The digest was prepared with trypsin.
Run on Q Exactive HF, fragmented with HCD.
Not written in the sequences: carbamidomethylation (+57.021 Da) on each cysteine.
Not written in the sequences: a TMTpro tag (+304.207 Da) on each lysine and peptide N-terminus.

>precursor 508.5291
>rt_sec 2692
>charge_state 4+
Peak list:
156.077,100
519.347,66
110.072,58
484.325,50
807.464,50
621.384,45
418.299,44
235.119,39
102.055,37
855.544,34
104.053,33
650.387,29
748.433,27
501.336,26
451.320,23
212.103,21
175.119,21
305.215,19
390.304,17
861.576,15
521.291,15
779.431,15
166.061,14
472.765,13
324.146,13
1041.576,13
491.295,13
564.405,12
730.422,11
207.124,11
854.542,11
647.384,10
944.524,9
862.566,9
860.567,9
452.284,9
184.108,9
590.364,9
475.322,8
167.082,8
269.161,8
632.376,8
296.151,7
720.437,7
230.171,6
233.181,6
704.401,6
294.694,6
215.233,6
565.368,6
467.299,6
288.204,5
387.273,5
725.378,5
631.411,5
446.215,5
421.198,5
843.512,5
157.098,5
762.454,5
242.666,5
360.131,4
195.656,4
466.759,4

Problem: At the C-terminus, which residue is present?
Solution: Arginine [R].

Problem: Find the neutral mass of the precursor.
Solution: 2030.087 Da; that is (m/z − 1.00728) times 4.

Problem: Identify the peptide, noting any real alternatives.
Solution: ITMEPNPHWHPVLR (confident)

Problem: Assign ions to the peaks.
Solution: {"175.119": "y1", "288.204": "y2", "387.273": "y3", "484.325": "y4", "242.666": "y4++", "621.384": "y5", "807.464": "y6", "944.524": "y7", "472.765": "y7++", "1041.576": "y8", "521.291": "y8++", "418.299": "b1", "519.347": "b2", "650.387": "b3", "779.431": "b4", "467.299": "y4-NH3", "501.336": "b2-H2O", "632.376": "b3-H2O", "390.304": "a1", "184.108": "internal PN-CO", "207.124": "internal PH-CO", "212.103": "internal PN", "235.119": "internal PH", "296.151": "internal HW-CO", "324.146": "internal HW", "421.198": "internal PHW", "446.215": "internal PNPH", "102.055": "immonium E", "104.053": "immonium M", "110.072": "immonium H", "305.215": "tag ion"}

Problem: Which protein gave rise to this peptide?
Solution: Alpha-ketoglutarate-dependent dioxygenase alkB homolog 3 (ALKBH3, Q96Q83), residues 146 to 159.